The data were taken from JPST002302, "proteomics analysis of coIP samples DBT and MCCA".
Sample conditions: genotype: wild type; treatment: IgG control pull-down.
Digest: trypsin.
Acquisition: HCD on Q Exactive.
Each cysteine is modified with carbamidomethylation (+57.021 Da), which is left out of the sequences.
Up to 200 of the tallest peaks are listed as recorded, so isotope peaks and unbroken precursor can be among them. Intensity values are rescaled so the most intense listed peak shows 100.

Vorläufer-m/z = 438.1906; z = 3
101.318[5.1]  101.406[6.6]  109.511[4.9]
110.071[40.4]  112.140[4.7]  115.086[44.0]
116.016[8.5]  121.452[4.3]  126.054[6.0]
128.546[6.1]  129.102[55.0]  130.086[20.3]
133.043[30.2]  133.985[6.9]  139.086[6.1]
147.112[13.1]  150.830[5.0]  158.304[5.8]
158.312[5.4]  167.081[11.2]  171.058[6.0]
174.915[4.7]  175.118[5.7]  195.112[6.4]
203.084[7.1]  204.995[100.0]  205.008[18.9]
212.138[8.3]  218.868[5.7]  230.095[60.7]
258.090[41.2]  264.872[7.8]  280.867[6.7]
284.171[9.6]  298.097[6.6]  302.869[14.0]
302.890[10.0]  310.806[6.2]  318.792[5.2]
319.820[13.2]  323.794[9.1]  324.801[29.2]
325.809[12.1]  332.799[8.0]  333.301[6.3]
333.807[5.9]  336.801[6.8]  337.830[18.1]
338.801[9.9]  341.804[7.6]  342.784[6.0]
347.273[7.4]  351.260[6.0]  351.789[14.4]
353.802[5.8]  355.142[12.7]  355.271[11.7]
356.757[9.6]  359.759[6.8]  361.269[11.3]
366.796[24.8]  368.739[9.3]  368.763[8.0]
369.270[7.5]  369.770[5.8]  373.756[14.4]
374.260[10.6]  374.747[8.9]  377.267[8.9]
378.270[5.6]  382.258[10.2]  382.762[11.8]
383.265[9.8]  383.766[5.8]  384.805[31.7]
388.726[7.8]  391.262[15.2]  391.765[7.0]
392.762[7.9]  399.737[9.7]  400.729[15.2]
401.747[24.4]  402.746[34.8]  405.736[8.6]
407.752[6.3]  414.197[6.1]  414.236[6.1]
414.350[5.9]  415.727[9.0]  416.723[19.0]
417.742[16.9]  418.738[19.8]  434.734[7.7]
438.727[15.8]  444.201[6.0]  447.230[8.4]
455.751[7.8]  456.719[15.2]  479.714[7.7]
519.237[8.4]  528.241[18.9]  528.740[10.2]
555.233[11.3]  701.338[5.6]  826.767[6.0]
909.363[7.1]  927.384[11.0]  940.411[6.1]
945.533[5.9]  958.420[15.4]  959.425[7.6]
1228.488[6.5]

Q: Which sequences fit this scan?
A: PCPPCKECHK
Estimated confidence: very strong
Other candidates: none

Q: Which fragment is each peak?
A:
H immonium 110.07
y1-H2O 129.10
y1-NH3 130.09
C(cam) immonium 133.04
y1 147.11
a2 230.10
b2 258.09
y2 284.17
b3 355.14
y3 444.20
y7^2 479.71
y8-H2O^2 519.24
y8^2 528.24
y8^2 iso1 528.74
y4-H2O 555.23
y5 701.34
y7-H2O 940.41
y7 958.42
y7 iso1 959.43

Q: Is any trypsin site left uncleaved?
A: The enzyme failed to cut after K6, giving a count of 1.

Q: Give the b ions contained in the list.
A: b2 and b3.

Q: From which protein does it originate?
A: Immunoglobulin heavy constant gamma 2B (Ighg2b, P01867), residues 107 to 116 (shared; other genes: 3).

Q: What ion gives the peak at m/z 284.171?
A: The m/z 284.171 peak is y2, meaning the last 2 residues (HK), charge 1+.